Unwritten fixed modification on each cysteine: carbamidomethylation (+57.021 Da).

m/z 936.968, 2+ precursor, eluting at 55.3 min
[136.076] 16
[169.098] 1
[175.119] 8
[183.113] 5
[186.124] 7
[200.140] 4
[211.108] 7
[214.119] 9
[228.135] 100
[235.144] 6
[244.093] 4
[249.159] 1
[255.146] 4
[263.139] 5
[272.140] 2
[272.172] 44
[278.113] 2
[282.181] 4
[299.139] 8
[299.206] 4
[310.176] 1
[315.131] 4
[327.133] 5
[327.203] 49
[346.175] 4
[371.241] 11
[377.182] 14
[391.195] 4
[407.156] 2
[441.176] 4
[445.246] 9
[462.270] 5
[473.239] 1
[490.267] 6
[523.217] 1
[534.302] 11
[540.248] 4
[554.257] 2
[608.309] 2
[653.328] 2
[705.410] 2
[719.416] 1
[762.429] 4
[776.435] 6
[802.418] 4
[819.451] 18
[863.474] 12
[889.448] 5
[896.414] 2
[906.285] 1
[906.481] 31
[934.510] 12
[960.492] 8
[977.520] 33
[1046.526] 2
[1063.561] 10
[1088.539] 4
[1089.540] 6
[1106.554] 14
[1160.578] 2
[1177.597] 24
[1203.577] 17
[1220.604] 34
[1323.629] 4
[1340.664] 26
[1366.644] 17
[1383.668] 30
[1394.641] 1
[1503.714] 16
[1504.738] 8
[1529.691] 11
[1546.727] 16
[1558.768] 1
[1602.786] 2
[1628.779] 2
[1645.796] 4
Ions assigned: Y immonium (136.076), y1 (175.119), internal-NV-CO (186.124), a2 (200.140), b2-NH3 (211.108), internal-NV (214.119), b2 (228.135), internal-VY-CO (235.144), internal-NE (244.093), y2-NH3 (255.146), internal-VY (263.139), y2 (272.172), internal-YN (278.113), internal-YY-CO (299.139), a3 (299.206), b3-NH3 (310.176), internal-NEA (315.131), internal-YY (327.133), b3 (327.203), y3 (371.241), internal-NVY (377.182), internal-YNE (407.156), internal-YYN (441.176), a4 (462.270), b4-NH3 (473.239), b4 (490.267), y4 (534.302), internal-NVYY (540.248), b5 (653.328), y5 (705.410), y6 (762.429), y7-NH3 (802.418), y7 (819.451), y8-NH3 (889.448), b7 (896.414), y8 (906.481), y9-NH3 (960.492), y9 (977.520), y10-H2O (1088.539), y10-NH3 (1089.540), y10 (1106.554), y11-NH3 (1203.577), y11 (1220.604), y12-NH3 (1366.644), y12 (1383.668), y13-NH3 (1529.691), y13 (1546.727), y14-NH3 (1628.779), y14 (1645.796)
Peptide: INVYYNEASGGK[+43.0058]YVPR (90%)
Modifications: carbamylation on K12; Elemental formula: C84H125N23O26; Intensity explained: 79%; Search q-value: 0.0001; From protein: Tubulin beta chain (DPMN_108108, A0A9D4K800); Position in protein: 28-43

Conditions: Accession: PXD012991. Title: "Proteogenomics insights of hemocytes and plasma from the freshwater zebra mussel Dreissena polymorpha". Biological source: Dreissena polymorpha. Proteins run briefly into SDS-PAGE, excised as a single band, trypsin digested; peptides analysed by LC-MS/MS on a Q Exactive HF. The protein sample was treated with trypsin for digestion.